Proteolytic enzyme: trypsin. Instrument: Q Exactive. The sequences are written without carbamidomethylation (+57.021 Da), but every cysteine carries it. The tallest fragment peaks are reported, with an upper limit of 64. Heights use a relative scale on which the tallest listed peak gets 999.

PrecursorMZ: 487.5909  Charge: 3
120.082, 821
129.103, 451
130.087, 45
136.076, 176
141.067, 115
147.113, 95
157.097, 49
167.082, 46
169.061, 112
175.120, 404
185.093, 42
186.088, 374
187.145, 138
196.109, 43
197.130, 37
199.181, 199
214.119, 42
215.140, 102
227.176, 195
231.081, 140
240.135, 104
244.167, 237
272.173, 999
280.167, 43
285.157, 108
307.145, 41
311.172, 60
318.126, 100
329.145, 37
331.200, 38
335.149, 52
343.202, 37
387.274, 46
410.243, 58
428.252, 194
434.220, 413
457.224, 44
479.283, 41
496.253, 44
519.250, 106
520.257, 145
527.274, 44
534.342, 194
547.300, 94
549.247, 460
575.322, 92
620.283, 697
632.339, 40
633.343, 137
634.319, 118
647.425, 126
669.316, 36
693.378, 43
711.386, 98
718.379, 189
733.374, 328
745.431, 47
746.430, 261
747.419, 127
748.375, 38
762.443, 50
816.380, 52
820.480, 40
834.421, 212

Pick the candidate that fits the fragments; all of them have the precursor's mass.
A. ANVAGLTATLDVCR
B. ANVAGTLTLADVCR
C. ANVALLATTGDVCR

Final answer: B, ANVAGTLTLADVCR. In terms of matched b and y ions, the counts are 7 for A, 9 for B and 6 for C.

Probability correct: 0.99
Assignments: 169.061 is b2-NH3, 175.120 is y1, 186.088 is b2, 285.157 is b3, 318.126 is y2-NH3, 335.149 is y2, 343.202 is AGTL internal, 434.220 is y3, 496.253 is b6-H2O, 549.247 is y4, 620.283 is y5, 733.374 is y6, 834.421 is y7